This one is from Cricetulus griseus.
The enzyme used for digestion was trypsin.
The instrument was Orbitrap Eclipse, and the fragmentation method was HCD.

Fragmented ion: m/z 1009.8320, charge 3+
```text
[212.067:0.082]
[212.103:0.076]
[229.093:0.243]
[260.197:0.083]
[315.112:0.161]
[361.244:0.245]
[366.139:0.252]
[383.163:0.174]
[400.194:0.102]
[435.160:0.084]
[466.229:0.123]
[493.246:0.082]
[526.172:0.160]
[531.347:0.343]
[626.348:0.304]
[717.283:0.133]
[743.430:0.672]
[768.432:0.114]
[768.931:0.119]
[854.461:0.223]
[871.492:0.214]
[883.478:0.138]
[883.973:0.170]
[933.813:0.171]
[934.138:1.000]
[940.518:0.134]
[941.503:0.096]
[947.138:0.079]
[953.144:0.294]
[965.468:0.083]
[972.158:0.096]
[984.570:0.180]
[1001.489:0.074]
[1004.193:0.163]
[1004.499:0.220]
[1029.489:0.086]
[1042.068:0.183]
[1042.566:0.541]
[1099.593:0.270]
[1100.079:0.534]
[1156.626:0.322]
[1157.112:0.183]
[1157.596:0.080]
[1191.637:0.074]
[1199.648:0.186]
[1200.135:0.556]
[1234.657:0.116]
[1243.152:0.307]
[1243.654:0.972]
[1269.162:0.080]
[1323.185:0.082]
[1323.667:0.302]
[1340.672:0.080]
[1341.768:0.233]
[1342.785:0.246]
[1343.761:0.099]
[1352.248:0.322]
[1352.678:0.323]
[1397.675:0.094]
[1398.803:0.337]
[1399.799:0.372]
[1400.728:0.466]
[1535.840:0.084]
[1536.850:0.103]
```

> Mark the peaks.
b3-NH3 (212.07), internal GGP (212.10), b3 (229.09), y2 (260.20), internal PGC(+57.02) (315.11), y3 (361.24), b5-NH3 (366.14), b5 (383.16), b6-NH3 (526.17), y5 (531.35), y7 (743.43), y14^2 (768.43), y14^2+i (768.93), y8-NH3 (854.46), y8 (871.49), y16^2 (883.48), y16^2+i (883.97), y9 (984.57), y19^2 (1042.07), y20^2 (1099.59), y22^2 (1199.65), y23-NH3^2 (1234.66), y23^2 (1243.15), y24^2 (1323.19), y12 (1341.77), y13 (1398.80), y13+i (1399.80), y14 (1535.84), y14+i (1536.85)

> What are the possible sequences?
{"NGGPGC(+57.02)SSLDGFLTEHGPFLIQPDGITLK": 0.99}

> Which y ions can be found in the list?
y2, y3, y5, y7, y8, y9, y12, y13, y14, y16, y19, y20, y22, y23 and y24.

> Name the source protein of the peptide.
Carboxypeptidase (Ctsa, A0A8C2MCT4), residues 96 to 124; it is shared, with other genes numbering 1.

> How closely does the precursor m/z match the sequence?
Calculated m/z: 1009.8342; error: -2.2 ppm.

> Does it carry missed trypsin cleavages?
No missed sites.